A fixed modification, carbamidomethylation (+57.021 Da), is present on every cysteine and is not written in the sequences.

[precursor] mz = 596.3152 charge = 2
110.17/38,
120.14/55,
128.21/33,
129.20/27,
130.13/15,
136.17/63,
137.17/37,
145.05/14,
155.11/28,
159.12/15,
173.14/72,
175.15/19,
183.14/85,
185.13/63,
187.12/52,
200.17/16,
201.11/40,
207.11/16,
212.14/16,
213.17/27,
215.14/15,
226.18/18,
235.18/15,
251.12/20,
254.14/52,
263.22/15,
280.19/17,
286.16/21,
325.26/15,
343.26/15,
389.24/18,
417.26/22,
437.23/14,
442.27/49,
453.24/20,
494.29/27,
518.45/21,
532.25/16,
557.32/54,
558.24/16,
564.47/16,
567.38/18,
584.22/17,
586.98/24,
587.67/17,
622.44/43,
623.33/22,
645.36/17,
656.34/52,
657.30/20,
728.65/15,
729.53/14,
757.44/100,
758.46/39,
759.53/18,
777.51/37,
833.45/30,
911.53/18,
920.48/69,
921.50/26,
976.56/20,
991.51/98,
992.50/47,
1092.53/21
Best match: VTAYTVDVTGR(+10) (0.99)
Modified residues: a heavy SILAC label on R11; Elemental formula: C45[13C]6H84N10[15N]4O18; Precursor error: -1.0 ppm; Protein: Neuroblast differentiation-associated protein AHNAK (AHNAK, Q09666)
Annotated peaks: 136.17 -> immonium Y, 173.14 -> a2, 183.14 -> b2-H2O, 185.13 -> y1, 201.11 -> b2, 254.14 -> b3-H2O, 343.26 -> y3, 417.26 -> b4-H2O, 442.27 -> y4, 557.32 -> y5, 558.24 -> y5 13C, 656.34 -> y6, 657.30 -> y6 13C, 757.44 -> y7, 758.46 -> y7 13C, 920.48 -> y8, 921.50 -> y8 13C, 991.51 -> y9, 992.50 -> y9 13C, 1092.53 -> y10

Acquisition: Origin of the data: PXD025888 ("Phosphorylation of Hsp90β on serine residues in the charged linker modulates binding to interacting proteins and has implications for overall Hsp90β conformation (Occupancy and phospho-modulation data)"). The analysed material came from Homo sapiens. Data were collected on Orbitrap Fusion. The fragment scans are low resolution (about ±0.5 m/z).